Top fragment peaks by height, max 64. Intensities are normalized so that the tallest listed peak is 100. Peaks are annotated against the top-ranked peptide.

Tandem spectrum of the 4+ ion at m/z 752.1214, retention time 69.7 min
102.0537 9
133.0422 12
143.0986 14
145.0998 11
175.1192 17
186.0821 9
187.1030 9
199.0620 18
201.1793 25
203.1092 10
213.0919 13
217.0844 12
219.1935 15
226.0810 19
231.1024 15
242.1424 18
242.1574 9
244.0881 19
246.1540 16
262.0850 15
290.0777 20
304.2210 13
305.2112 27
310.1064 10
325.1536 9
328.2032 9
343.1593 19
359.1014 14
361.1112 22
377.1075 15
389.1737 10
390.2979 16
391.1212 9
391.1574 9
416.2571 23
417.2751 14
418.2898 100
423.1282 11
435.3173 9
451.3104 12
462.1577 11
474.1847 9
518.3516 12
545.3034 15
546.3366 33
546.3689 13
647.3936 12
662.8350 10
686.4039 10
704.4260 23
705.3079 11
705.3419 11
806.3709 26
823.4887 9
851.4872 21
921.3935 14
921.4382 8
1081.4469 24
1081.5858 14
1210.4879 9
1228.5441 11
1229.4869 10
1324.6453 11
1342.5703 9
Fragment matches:
| m/z | ion |
|---|---|
| 102.05 | E immonium |
| 133.04 | C(cam) immonium |
| 175.12 | y1 |
| 246.15 | y2 |
| 305.21 | intact tag |
| 328.20 | y3-NH3 |
| 343.16 | int. NEV |
| 359.10 | int. C[+57.0215]DT-H2O |
| 377.11 | int. C[+57.0215]DT |
| 390.30 | a1 |
| 416.26 | y4 |
| 418.29 | b1 |
| 423.13 | int. FC[+57.0215]D |
| 518.35 | a2 |
| 545.30 | y5 |
| 647.39 | b3 |
| 686.40 | b4-H2O |
| 704.43 | b4 |
| 705.34 | y6 |
| 806.37 | y7 |
| 823.49 | a5 |
| 851.49 | b5 |
| 921.39 | y8 |
| 1081.45 | y9 |
| 1081.59 | b7 |
| 1210.49 | y10-H2O |
| 1324.65 | b9 |
ID: [+304.2054]-LQTGFTENEVLQIFC[+57.0215]DTC[+57.0215]EAVAR
Est. probability: 0.99
Elemental formula: C122[13C]7H205N34[15N]O43S2 | Calculated mass: 3004.4577 Da | From protein: AP2-associated protein kinase 1 (Aak1, P0C1X8) | Measured neutral mass: 3004.456 Da | Residues the ladder does not order: Q2-T3, T6-E7, N8-E9, V10-F14, A20-V21

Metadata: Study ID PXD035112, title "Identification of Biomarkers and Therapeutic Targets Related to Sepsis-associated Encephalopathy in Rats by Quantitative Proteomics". Species of origin: Rattus norvegicus. The study looks for brain proteins altered in sepsis-associated encephalopathy in a rat model. Rats got cecal ligation and puncture (CLP) or sham surgery, whole brains were taken 24 h later, and pooled brain lysates from both groups were compared by isobaric-labelled quantitative proteomics. The digestion used trypsin. For these measurements the instrument was TripleTOF 5600.